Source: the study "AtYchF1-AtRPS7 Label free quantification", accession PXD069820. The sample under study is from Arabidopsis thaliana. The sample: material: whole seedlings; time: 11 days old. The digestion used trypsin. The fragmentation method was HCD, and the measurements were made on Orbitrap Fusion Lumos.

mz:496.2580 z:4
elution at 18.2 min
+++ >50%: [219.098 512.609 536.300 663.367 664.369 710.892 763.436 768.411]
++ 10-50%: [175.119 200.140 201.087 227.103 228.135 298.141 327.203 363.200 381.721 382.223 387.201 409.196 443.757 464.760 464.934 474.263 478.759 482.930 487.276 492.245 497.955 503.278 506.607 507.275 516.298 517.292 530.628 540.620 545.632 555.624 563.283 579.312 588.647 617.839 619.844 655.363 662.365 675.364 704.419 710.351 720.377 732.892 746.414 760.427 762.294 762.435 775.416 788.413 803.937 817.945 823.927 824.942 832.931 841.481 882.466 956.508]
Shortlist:
1) DHRPISLHGPKPEAVEAE (90%)
Intensity explained: 33%
Backbone bonds with an ion: 8 of 17
Protein: NADH dehydrogenase [ubiquinone] 1 beta subcomplex subunit 10-B (At3g18410, Q94C12)
Residues: 89-106
Organism: Arabidopsis thaliana
Precursor neutral mass: 1981.003 Da
Identified fragments: y2-H2O = 201.087; y2 = 219.098; int PEA = 298.141; b3 = 409.196; b8++ = 478.759; b9++ = 507.275; b14+++ = 512.609; b15+++ = 545.632; b16+++ = 588.647; b11++ = 619.844; b13++ = 732.892; b14++ = 768.411; b15++ = 817.945; b16++ = 882.466; b8 = 956.508
Another precursor seems to contribute: EDDKYEFAESTR, charge 3, m/z 497.22; its peaks: y1 = 175.119; y3 = 363.200; y4 = 492.245; y5 = 563.283; y6 = 710.351